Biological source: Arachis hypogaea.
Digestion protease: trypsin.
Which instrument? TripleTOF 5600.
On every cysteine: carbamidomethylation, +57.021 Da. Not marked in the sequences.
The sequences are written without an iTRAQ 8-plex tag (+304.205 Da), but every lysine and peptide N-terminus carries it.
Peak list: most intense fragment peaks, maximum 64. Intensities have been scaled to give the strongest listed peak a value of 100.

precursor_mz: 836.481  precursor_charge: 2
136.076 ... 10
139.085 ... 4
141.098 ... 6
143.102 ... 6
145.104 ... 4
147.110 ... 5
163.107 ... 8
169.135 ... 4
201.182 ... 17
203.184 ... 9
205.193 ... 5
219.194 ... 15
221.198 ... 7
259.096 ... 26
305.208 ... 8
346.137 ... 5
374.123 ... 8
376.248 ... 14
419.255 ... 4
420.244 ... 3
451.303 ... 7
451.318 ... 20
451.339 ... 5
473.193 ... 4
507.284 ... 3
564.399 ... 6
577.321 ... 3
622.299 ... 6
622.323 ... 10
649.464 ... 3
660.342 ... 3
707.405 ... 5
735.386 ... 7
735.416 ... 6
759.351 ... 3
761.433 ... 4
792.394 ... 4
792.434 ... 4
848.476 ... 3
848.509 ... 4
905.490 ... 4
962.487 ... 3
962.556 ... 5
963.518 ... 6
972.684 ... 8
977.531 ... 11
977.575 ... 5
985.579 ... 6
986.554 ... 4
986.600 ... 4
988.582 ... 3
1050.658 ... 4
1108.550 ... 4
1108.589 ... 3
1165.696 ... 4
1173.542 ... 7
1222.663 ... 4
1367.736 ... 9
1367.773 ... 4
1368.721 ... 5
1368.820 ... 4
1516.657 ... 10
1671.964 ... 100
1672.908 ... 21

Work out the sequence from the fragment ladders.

At charge 2+, a precursor m/z of 836.481 gives a neutral mass of 1670.947 Da.

y fragments, read from the C-terminus, starting with one water and one proton (19.018):
y1 451.318: +432.300 = K(+304.21)
y2 564.399: +113.081 = L/I
y 1050.658: +486.259 = a gap (residues unknown)
y 1165.696: +115.038 = D
MH+ minus the last y ion: 506.26 = a gap (could be D + S, after taking off the terminal +304.21, in either order)

b ions read from the N-terminal end; the starting point is a proton (1.007):
b1 376.248: +375.241 = A with the terminal +304.21
b2 507.284: +131.036 = M
b3 622.323: +115.039 = D
b5 848.476: +226.153 = possibly L/I + L/I
b6 977.531: +129.055 = E
Remaining mass between the last b ion and MH+ - H2O: 676.41 = a gap (residues unknown)

Given the precursor mass, the b ion at 977.531 and the y ion at 564.399 break bonds that are 131.03 apart: M

These steps get as far as AMD[226.153]EMLK, leaving the gaps open. Each L may be isoleucine.

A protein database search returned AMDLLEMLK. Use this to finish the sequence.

- LL: calculated 226.168, observed 226.153
Whole peptide: calculated 1670.956 Da, measured 1670.947.

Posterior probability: 0.99
Peak identities: 376.248 is b1, 451.318 is y1, 507.284 is b2, 564.399 is y2, 622.323 is b3, 848.476 is b5, 977.531 is b6, 1050.658 is y6, 1108.550 is b7, 1165.696 is y7, 1671.964 is p